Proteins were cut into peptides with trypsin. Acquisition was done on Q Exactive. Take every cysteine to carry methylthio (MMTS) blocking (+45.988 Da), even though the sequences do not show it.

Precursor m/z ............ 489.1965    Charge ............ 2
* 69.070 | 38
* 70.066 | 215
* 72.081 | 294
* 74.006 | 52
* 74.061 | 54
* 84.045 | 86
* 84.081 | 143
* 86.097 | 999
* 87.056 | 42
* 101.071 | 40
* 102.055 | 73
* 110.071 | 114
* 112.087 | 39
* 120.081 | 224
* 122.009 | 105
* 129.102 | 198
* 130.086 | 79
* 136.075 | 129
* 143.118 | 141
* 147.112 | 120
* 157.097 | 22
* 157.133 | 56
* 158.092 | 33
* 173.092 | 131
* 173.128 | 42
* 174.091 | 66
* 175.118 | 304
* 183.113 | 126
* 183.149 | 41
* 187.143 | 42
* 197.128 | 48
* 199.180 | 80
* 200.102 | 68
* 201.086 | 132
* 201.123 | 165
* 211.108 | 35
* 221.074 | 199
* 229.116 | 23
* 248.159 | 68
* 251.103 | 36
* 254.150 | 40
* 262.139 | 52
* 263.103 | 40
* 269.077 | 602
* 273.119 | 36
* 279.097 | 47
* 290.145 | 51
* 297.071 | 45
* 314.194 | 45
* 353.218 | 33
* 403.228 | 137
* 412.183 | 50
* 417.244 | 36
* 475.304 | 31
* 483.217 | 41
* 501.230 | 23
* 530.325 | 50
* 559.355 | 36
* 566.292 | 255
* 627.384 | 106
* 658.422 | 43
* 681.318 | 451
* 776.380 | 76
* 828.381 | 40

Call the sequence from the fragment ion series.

Neutral mass 976.378 Da (precursor m/z 489.1965, 2+).

We read the y series from the C-terminus, starting from water plus a proton (19.018):
y1 175.118: +156.100 = R
y2 290.145: +115.027 = D
y3 403.228: +113.083 = L/I
y4 566.292: +163.064 = Y
y5 681.318: +115.026 = D
y6 828.381: +147.063 = F
Whole peptide (MH+) minus the last y ion: 149.00 = C(+45.99)

The assignment is CFDYIDR, and calculation gives its mass as 976.378 Da. Note that the steps do not separate L from I.

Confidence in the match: 99%
Ion assignments: L/I immonium 86.097; R-NH3 immonium 112.087; F immonium 120.081; a1 122.009; Y immonium 136.075; y1-NH3 158.092; y1 175.118; ID-CO internal 201.123; ID internal 229.116; DY-CO internal 251.103; FD internal 263.103; a2 269.077; y2-NH3 273.119; DY internal 279.097; y2 290.145; b2 297.071; y3 403.228; y4 566.292; y5 681.318; y6 828.381